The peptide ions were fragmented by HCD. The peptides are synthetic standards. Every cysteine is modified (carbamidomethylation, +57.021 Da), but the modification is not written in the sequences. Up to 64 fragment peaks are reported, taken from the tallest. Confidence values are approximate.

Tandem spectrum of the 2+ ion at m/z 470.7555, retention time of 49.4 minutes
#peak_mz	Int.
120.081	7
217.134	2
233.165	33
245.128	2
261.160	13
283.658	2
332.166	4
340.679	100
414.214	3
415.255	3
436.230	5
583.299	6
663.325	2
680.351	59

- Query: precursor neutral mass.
  Neutral mass: 939.496 Da; formula: (m/z − 1.00728) × 2.

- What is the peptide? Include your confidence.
  LFPFFRN 99%

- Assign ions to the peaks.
  120.081 imm F
217.134 internal-FP-CO
233.165 a2
245.128 internal-FP
261.160 b2
332.166 y5-NH3++
340.679 y5++
414.214 y6++
436.230 y3
583.299 y4
663.325 y5-NH3
680.351 y5

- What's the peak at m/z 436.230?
  m/z 436.230 corresponds to y3, i.e. the last 3 residues (FRN), charge 1+.